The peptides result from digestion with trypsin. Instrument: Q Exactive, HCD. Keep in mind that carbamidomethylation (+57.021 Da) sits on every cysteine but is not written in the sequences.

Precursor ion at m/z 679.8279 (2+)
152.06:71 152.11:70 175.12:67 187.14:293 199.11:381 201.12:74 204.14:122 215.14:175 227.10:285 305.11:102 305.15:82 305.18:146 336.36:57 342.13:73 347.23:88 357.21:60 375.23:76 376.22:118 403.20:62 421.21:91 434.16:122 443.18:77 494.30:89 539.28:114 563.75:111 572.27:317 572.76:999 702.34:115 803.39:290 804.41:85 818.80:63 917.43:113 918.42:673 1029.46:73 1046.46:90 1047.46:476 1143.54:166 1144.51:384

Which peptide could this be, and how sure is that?
1. LTPEN[+0.9840]TYYATGK: 98%

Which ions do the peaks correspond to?
| m/z | ion |
|---|---|
| 187.14 | a2 |
| 199.11 | internal TP |
| 204.14 | y2 |
| 215.14 | b2 |
| 227.10 | internal PE |
| 305.18 | y3 |
| 342.13 | internal PEN[+0.9840] |
| 376.22 | y4 |
| 539.28 | y5 |
| 563.75 | y10-H2O^2 |
| 572.76 | y10^2 |
| 702.34 | y6 |
| 803.39 | y7 |
| 918.42 | y8 |
| 1029.46 | y9-H2O |
| 1047.46 | y9 |
| 1144.51 | y10 |

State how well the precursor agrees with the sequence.
The expected m/z is 679.8274, making the error +0.8 ppm.

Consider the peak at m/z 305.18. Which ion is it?
The peak at m/z 305.18 belongs to y3, i.e. the last 3 residues (TGK), charge 1+.